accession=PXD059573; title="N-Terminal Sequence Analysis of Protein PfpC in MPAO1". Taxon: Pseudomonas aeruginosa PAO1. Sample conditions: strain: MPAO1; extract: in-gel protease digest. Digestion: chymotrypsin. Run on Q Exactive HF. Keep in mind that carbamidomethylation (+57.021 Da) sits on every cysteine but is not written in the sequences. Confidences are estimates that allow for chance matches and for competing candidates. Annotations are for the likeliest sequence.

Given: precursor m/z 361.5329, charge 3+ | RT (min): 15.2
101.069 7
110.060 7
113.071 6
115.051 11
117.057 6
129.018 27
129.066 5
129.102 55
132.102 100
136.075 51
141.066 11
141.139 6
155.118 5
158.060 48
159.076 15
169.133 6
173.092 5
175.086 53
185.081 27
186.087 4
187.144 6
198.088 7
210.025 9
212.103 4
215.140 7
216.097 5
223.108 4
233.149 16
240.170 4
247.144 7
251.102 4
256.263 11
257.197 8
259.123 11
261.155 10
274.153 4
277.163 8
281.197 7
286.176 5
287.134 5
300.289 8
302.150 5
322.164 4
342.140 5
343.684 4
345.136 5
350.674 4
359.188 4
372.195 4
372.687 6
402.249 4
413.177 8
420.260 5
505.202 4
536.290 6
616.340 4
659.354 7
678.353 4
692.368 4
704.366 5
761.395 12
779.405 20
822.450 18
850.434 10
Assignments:
* 132.102 = y1
* 233.149 = y2
* 257.197 = b2
* 129.102 = b2²⁺
* 420.260 = b3
* 779.405 = b8
* 850.434 = b9
* 215.140 = y2-H2O
* 286.176 = y3-H2O
* 240.170 = b2-NH3
* 402.249 = b3-H2O
* 704.366 = b7-H2O
* 761.395 = b8-H2O
* 822.450 = a9
* 101.069 = internal GA-CO
* 115.051 = internal GG
* 129.066 = internal GA
* 141.066 = internal GT-H2O
* 159.076 = internal GT
* 173.092 = internal AT
* 186.087 = internal GGA
* 198.088 = internal GTG-H2O
* 216.097 = internal GTG
* 223.108 = internal YS-CO
* 251.102 = internal YS
* 287.134 = internal TGGA
* 136.075 = imm Y
Match: KKYSGTGGATL - 0.99
Elemental formula: C47H79N13O16
Calculated monoisotopic mass: 1081.5768 Da
Explained intensity: 53%
Termini: one end was not made by the enzyme
Order not fixed by the main ion series: S4-G8